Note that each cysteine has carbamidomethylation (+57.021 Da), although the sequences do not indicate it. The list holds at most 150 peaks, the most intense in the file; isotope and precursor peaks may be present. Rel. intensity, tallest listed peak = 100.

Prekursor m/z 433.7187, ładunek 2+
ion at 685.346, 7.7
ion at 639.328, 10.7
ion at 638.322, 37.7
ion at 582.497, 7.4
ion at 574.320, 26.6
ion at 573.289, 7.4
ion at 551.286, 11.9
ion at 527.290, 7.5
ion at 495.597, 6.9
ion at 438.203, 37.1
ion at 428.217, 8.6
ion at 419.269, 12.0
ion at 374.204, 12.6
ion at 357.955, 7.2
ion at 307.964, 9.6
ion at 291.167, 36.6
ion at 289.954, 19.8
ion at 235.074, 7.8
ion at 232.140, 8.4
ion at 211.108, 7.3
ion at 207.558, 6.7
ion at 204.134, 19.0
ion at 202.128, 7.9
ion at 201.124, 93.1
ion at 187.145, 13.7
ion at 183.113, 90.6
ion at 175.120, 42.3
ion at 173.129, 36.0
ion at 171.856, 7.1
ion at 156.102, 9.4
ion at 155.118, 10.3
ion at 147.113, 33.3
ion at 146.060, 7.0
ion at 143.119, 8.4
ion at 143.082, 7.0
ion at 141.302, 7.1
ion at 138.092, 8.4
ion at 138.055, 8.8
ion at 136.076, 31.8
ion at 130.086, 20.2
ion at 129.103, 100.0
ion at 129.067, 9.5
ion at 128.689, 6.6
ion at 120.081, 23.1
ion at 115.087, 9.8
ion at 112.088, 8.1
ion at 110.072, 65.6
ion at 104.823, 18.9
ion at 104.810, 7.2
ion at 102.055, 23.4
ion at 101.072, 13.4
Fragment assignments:
147.113,y1
204.134,y2
291.167,y3
438.203,y4
551.286,y5
638.322,y6
129.103,y1-H2O
130.086,y1-NH3
374.204,y4-CH4SO
574.320,y6-CH4SO
211.108,b2-H2O
102.055,a1
201.124,a2
202.128,a2 iso1
639.328,y6 iso1
Putative peptide: EVSLM(ox)SGK (99%)
Molecular formula: C35H63N9O14S; Precursor mass error: +1.5 ppm; Matched intensity: 46%; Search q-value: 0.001; Residues the ladder does not order: E1-V2

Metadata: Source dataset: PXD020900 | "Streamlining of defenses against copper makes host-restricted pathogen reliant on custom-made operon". Species of origin: Bordetella bronchiseptica. Conditions of this sample: material: cells; medium: Stainer-Scholte medium. Proteins were proteolysed with trypsin. Measurements were performed with Q Exactive as the instrument.